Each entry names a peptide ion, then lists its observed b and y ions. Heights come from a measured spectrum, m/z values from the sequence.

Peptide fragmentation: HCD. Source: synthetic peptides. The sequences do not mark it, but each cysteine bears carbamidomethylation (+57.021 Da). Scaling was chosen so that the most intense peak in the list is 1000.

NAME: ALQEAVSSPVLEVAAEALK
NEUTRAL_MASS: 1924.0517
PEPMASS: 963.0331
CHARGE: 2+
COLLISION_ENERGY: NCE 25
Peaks
147.1128: 8 <y1>
185.1284: 39 <b2>
260.1969: 20 <y2>
313.1870: 109 <b3>
331.2340: 32 <y3>
442.2296: 115 <b4>
460.2766: 30 <y4>
513.2667: 303 <b5>
531.3137: 42 <y5>
570.3372: 7 <y11++>
602.3508: 72 <y6>
612.3351: 266 <b6>
613.8531: 5 <y12++>
699.3672: 94 <b7>
701.4192: 39 <y7>
706.9034: 4 <y14++>
742.4219: 4 <y15++>
786.3992: 61 <b8>
806.9432: 7 <y16++>
830.4618: 49 <y8>
870.9725: 52 <y17++>
883.4520: 4 <b9>
927.5146: 6 <y18++>
943.5459: 57 <y9>
982.5204: 8 <b10>
1042.6143: 19 <y10>
1095.6045: 8 <b11>
1139.6670: 692 <y11>
1224.6471: 10 <b12>
1226.6991: 396 <y12>
1313.7311: 1000 <y13>
1323.7155: 8 <b13>
1394.7526: 15 <b14>
1412.7996: 409 <y14>
1465.7897: 6 <b15>
1483.8367: 200 <y15>
1594.8323: 10 <b16>
1612.8793: 127 <y16>
1740.9379: 3 <y17>

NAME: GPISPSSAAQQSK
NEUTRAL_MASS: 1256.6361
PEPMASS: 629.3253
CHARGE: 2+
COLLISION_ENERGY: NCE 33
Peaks
147.1128: 184 <y1>
155.0815: 648 <b2>
234.1448: 64 <y2>
268.1656: 143 <b3>
355.1976: 329 <b4>
362.2034: 50 <y3>
452.2302: 235 <y9++>
495.7462: 191 <y10++>
561.2991: 64 <y5>
719.3682: 134 <y7>
806.4003: 130 <y8>
903.4531: 1000 <y9>
990.4850: 604 <y10>
1103.5691: 85 <y11>

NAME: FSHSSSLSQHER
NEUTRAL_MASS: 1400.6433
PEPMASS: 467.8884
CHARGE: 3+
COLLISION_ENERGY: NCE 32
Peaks
175.1190: 326 <y1>
221.1139: 329 <y3++>
235.1077: 124 <b2>
285.1432: 49 <y4++>
304.1616: 363 <y2>
317.1350: 38 <b6++>
328.6592: 372 <y5++>
372.1666: 173 <b3>
385.2012: 123 <y6++>
417.1931: 57 <b8++>
428.7172: 224 <y7++>
441.2205: 1000 <y3>
459.1987: 103 <b4>
472.2332: 265 <y8++>
515.7493: 805 <y9++>
569.2791: 471 <y4>
584.2787: 429 <y10++>
627.7947: 223 <y11++>
633.2627: 287 <b6>
656.3110: 865 <y5>
746.3468: 79 <b7>
769.3951: 79 <y6>
833.3788: 44 <b8>
856.4272: 156 <y7>
943.4592: 146 <y8>
1030.4912: 192 <y9>